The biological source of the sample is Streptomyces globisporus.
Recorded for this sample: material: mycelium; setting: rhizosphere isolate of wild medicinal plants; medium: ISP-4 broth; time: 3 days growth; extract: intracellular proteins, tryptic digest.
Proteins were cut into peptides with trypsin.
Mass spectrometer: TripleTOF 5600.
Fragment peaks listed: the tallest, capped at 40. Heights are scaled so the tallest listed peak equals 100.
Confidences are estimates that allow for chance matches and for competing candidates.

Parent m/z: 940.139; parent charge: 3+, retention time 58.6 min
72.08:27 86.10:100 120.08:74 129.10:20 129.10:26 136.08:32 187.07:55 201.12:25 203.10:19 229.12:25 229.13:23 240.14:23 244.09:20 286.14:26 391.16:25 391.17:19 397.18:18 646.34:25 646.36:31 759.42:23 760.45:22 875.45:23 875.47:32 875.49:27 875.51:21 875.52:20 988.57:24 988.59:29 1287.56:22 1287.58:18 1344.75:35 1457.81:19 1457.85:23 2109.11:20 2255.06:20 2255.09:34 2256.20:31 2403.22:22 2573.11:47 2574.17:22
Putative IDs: {"EGVEFFNEFYVLDQLITEVDGVKK": 0.90}
Calculated mass: 2817.4113 Da
Matched intensity: 41%
Bond coverage: 6 of 23
Neutral mass: 2817.395 Da
Order taken from the database: E1-G2, E4-V11, D13-L15, T17-K24
Peak labels:
- immonium V, 72.08
- immonium L/I, 86.10
- immonium F, 120.08
- immonium Y, 136.08
- b2, 187.07
- b3, 286.14
- b4-18, 397.18
- y8, 875.49
- y9, 988.57
- y12, 1344.75
- y13, 1457.81
- b19-18, 2255.09